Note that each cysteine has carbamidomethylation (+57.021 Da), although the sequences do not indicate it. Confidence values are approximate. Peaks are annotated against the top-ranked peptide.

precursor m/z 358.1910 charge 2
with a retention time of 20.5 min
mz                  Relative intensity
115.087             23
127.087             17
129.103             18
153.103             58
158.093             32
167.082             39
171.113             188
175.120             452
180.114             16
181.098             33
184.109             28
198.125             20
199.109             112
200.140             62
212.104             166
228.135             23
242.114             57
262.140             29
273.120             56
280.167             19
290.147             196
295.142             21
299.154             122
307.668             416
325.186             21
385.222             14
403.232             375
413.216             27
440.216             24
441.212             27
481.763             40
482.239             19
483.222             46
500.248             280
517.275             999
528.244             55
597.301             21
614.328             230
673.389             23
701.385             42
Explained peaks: y1 = 175.120, y2 = 290.147, y3 = 403.232, y4 = 517.275, y5 = 614.328, y5^2 = 307.668, b2 = 199.109, y1-17 = 158.093, y2-17 = 273.120, y3-18 = 385.222, y4-17 = 500.248, y5-17 = 597.301, y5-17^2 = 299.154, b2-18 = 181.098, b3-18 = 295.142, a2 = 171.113, internal-PN-28 = 184.109, internal-NI-28 = 200.140, internal-PN = 212.104, internal-NI = 228.135, internal-PNI = 325.186, internal-PNID = 440.216
Peptide candidates:
* TPNIDR, 80%
* TPNLDR, 20%

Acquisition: Taxonomy: Homo sapiens. Fragment ions were generated by HCD.